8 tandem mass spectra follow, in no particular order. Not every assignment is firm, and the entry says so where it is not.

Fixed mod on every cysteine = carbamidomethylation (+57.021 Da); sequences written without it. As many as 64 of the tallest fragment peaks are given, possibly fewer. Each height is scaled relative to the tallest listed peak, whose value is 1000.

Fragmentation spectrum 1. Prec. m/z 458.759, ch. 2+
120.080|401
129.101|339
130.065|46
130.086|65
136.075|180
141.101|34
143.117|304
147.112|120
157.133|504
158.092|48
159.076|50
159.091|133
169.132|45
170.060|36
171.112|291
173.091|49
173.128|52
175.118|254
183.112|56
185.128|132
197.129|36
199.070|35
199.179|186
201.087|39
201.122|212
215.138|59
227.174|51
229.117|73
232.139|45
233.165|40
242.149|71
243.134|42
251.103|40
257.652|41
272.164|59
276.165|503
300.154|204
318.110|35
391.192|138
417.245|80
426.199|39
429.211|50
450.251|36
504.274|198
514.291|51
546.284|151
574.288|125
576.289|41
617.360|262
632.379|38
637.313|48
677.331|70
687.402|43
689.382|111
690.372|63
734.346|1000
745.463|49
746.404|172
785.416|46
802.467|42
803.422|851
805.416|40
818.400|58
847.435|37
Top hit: IGELLDTR
Confidence: near certain
Bond coverage: 7 of 7 | Taxon: Caenorhabditis elegans | Neutral mass: 915.503 Da | Order taken from the database: none
Assignments: 143.117: a2 | 158.092: y1-17 | 171.112: b2 | 175.118: y1 | 276.165: y2 | 300.154: b3 | 391.192: y3 | 504.274: y4 | 617.360: y5 | 746.404: y6 | 785.416: y7-18 | 803.422: y7

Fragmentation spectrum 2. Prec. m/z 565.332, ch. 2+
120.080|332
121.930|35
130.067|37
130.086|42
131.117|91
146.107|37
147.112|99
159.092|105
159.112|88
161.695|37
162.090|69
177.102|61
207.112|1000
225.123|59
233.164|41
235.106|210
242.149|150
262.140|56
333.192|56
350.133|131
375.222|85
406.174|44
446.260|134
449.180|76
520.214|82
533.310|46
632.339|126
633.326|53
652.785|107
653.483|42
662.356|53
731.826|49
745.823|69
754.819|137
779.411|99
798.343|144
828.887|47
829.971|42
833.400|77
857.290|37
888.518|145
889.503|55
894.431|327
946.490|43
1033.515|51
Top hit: LQLIESLWK
Confidence: likely
Neutral mass: 1128.649 Da
Assignments: 130.086: y1-17 | 147.112: y1 | 159.092: Imm-W | 225.123: b2-17 | 242.149: b2 | 333.192: y2 | 533.310: y4 | 662.356: y5 | 888.518: y7

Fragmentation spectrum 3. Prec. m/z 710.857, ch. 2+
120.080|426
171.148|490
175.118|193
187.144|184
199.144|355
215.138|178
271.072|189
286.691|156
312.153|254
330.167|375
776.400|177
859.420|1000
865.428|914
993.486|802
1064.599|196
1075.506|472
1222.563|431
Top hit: VVFSEPDDFIPR
Confidence: very likely
Bond coverage: 4 of 11 | Taxon: Caenorhabditis elegans | Neutral mass: 1419.699 Da | Order taken from the database: S4-E5, P6-P11
Assignments: 120.080: Imm-F | 171.148: a2 | 175.118: y1 | 199.144: b2 | 859.420: y7 | 1075.506: y9 | 1222.563: y10

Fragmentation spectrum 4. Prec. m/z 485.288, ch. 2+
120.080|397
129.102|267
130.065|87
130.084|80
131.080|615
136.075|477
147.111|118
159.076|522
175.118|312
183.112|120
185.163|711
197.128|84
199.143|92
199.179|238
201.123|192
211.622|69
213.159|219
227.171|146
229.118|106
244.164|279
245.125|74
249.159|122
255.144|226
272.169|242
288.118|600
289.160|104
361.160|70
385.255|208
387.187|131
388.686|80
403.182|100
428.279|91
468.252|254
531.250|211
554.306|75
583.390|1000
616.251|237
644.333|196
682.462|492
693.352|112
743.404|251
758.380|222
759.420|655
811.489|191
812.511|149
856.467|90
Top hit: SAEVVVLPR
Confidence: very likely
Bond coverage: 6 of 8 | Taxon: Caenorhabditis elegans | Neutral mass: 968.561 Da | Order taken from the database: S1-A2
Assignments: 131.080: a2 | 159.076: b2 | 175.118: y1 | 185.163: int(VL-28) | 199.143: int(VV) | 201.123: int(EV-28) | 213.159: int(VL) | 229.118: int(EV) | 255.144: y2-17 | 272.169: y2 | 288.118: b3 | 385.255: y3 | 387.187: b4 | 583.390: y5 | 682.462: y6

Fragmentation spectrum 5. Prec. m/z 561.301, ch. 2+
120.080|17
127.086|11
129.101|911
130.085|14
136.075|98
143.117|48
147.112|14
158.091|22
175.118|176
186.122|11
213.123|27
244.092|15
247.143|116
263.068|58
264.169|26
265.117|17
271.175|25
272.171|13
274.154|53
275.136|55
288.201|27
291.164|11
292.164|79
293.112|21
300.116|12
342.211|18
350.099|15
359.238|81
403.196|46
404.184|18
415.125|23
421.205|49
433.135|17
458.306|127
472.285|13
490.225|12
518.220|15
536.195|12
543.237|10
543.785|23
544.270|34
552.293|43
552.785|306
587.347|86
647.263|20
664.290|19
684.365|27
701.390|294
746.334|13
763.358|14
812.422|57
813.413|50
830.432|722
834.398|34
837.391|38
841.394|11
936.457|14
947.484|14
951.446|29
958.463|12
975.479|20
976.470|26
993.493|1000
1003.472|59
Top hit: KENVEYAIR
Confidence: toss-up
Neutral mass: 1120.587 Da
Assignments: 136.075: Imm-Y | 158.091: y1-17 | 175.118: y1 | 271.175: y2-17 | 288.201: y2 | 342.211: y3-17 | 359.238: y3 | 552.293: precursor-18^2 | 552.785: precursor-17^2 | 746.334: b6-17 | 763.358: b6 | 834.398: b7 | 947.484: b8 | 975.479: y8-18 | 976.470: y8-17 | 993.493: y8

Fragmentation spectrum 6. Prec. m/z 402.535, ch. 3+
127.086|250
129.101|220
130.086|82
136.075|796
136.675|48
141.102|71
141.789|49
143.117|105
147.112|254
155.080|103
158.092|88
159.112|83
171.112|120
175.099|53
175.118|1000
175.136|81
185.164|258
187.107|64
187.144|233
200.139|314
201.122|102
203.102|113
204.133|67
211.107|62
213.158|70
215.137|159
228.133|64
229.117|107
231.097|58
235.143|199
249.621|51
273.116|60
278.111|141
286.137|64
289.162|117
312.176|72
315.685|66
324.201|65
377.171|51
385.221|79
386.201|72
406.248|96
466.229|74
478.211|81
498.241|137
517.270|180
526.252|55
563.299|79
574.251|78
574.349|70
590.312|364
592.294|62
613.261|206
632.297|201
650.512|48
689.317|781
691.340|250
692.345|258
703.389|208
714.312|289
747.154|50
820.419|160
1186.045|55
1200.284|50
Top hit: not identified
Neutral mass: 1204.583 Da

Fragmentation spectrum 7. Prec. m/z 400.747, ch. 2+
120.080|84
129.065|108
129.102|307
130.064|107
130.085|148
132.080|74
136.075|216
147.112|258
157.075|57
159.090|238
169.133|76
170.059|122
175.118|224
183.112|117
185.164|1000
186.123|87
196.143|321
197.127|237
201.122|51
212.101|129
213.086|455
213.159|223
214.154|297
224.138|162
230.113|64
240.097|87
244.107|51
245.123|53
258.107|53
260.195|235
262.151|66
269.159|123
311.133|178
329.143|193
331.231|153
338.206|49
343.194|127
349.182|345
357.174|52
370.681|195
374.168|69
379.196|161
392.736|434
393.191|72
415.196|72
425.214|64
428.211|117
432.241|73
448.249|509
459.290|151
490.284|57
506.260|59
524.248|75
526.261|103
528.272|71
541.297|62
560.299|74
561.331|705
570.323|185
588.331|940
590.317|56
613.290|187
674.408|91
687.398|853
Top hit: IVEQALK
Confidence: very likely
Bond coverage: 6 of 6 | Taxon: Caenorhabditis elegans | Neutral mass: 799.479 Da | Order taken from the database: none
Assignments: 129.102: y1-18 | 130.085: y1-17 | 147.112: y1 | 185.164: a2 | 213.159: b2 | 260.195: y2 | 311.133: int(EQA-18) | 329.143: int(EQA) | 331.231: y3 | 357.174: int(VEQ) | 428.211: int(VEQA) | 459.290: y4 | 541.297: b5 | 570.323: y5-18 | 588.331: y5 | 687.398: y6

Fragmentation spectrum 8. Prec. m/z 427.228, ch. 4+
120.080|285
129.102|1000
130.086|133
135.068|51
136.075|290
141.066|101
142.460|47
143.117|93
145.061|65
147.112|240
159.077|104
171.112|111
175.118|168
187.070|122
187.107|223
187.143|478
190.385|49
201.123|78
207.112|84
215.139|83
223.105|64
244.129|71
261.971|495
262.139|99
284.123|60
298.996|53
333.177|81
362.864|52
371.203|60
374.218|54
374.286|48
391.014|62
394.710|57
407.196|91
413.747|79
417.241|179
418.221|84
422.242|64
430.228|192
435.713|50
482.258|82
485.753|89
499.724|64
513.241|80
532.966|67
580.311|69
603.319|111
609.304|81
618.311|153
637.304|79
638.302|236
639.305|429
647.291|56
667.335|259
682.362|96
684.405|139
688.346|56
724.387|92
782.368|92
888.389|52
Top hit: SGVVKPLHSHSFPADK
Confidence: very likely
Bond coverage: 9 of 15 | Taxon: Caenorhabditis elegans | Neutral mass: 1704.883 Da | Order taken from the database: S1-G2, P6-L7, H8-F12
Assignments: 120.080: Imm-F | 129.102: y1-18 | 130.086: y1-17 | 145.061: b2 | 147.112: y1 | 244.129: b3 | 262.139: y2 | 284.123: int(PAD) | 333.177: y3 | 430.228: y4 | 435.713: y8-18^2 | 482.258: b14^3 | 513.241: y9^2 | 609.304: y11-18^2 | 618.311: y11^2 | 682.362: y12^2

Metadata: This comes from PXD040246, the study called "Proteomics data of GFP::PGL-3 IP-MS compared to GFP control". The sample material stems from Caenorhabditis elegans. Sample conditions: material: embryos; treatment: heat stress (26 °C); extract: GFP-Trap immunoprecipitation. Peptides were generated by digestion with trypsin. The fragmentation method was HCD, and the measurements were made on Orbitrap Exploris 480.